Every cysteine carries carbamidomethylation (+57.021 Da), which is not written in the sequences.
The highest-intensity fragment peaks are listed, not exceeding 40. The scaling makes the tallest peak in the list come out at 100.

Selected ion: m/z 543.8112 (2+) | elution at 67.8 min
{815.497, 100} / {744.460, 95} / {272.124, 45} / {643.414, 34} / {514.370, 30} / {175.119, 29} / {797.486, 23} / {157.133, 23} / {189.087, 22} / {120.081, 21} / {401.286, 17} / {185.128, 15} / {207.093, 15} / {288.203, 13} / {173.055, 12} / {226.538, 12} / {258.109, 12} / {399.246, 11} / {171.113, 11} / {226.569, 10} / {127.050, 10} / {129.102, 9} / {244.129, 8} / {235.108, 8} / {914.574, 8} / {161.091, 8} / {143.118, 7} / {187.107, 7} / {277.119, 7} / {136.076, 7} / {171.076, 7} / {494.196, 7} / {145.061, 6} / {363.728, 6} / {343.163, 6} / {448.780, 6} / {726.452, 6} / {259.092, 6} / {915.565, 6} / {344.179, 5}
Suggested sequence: GDVATELLIR (confidence 0.99)
Chemical formula: C47H83N13O16 | Calculated monoisotopic mass: 1085.6081 Da | Bond coverage: 8 of 9 | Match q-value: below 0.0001 | Taxon: Fervidobacterium pennivorans | Measured neutral mass: 1085.608 Da | Termini: one end was not made by the enzyme | Order not shown by the fragments: G1-D2
Ion assignments:
mz,ion
143.12,internal-VA-CO
145.06,a2
171.11,internal-VA
173.06,b2
175.12,y1
244.13,a3
272.12,b3
288.20,y2
343.16,b4
344.18,internal-TEL
363.73,y6-H2O^2
399.25,y7-H2O^2
401.29,y3
448.78,y8-H2O^2
514.37,y4
643.41,y5
726.45,y6-H2O
744.46,y6
797.49,y7-H2O
815.50,y7
914.57,y8

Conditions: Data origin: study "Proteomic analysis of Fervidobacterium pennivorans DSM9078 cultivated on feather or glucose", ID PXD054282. The sample is from Fervidobacterium pennivorans DSM 9078. Experimental condition: strain: DSM 9078; genome: CP003260. Digestion protease: trypsin. Spectra from Orbitrap Exploris 480.